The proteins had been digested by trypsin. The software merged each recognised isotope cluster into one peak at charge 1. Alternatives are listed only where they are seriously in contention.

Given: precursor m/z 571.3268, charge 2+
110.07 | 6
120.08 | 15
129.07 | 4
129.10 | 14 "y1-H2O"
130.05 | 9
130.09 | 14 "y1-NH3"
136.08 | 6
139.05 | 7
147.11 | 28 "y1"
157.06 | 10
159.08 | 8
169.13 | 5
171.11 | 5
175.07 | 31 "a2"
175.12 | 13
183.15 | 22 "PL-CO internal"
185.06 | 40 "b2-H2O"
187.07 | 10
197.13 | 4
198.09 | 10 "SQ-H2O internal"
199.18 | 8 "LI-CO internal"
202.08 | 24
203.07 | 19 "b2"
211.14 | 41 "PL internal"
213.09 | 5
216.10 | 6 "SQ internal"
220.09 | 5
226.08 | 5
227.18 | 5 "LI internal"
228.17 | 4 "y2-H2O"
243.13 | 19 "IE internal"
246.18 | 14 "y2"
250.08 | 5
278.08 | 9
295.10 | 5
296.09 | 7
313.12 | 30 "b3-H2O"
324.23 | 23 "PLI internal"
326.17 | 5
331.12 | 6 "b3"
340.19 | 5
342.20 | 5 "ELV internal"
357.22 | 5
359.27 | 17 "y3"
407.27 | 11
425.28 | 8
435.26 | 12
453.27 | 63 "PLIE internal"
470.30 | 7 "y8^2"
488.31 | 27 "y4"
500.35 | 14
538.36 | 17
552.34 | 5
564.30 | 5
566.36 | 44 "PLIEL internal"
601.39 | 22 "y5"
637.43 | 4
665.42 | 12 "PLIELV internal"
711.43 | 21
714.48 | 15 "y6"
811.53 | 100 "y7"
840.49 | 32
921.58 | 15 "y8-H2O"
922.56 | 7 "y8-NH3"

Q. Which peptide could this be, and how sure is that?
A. DSQPLIELVK
Confidence in the match: high

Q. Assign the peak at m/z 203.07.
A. m/z 203.07 = b2; the first 2 residues (DS), charge 1+.

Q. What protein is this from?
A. Conserved oligomeric Golgi complex subunit 1 (LOC118274151, A0A9R0EAL7, Spodoptera frugiperda), residues 297 to 306 (not unique: other genes encoding it, 2).